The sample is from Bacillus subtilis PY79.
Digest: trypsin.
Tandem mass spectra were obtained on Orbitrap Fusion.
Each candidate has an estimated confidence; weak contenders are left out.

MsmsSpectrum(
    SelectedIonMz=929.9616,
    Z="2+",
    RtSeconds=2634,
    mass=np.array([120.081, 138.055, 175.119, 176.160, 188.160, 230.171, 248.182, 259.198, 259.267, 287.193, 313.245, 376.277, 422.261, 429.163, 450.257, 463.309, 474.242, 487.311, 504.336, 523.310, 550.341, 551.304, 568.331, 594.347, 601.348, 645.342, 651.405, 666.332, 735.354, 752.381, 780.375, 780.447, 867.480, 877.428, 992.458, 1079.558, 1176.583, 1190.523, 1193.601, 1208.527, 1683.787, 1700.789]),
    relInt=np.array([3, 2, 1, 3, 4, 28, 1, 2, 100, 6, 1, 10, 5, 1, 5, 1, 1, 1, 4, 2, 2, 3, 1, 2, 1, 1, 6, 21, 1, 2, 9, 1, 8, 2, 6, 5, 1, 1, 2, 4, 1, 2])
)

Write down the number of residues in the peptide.
The peptide is 12 residues long.

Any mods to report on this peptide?
Affirmative: a TMT 6/10/11-plex tag on the N-terminus and a TMT 6/10/11-plex tag on K12.

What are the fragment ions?
376.28: y1+ +K[TMT6plex]
504.34: y2+ +Q
651.41: y3+ +F
780.45: y4+ +E
867.48: y5+ +S
1079.56: y7+ +PD
1193.60: y8+ +N
287.19: b1+ +[TMT6plex]-G
450.26: b2+ +Y
551.30: b3+ +T
666.33: b4+ +D
780.38: b5+ +N
877.43: b6+ +P
992.46: b7+ +D
1208.53: b9+ +SE
487.31: y2-NH3+
1176.58: y8-NH3+
1190.52: b9-H2O+
259.20: a1+
422.26: a2+
523.31: a3+
752.38: a5+
429.16: PDSE internal
120.08: F immonium
230.17: whole tag

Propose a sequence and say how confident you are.
[TMT6plex]-GYTDNPDSEFQK[TMT6plex] (confidence 0.99)

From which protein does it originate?
Poly(glycerol-phosphate) alpha-glucosyltransferase (tagE, P13484), residues 410 to 421.

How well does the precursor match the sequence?
A theoretical m/z of 929.9648 puts the error at -3.4 ppm.

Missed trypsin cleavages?
None present.

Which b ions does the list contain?
b1, b2, b3, b4, b5, b6, b7 and b9.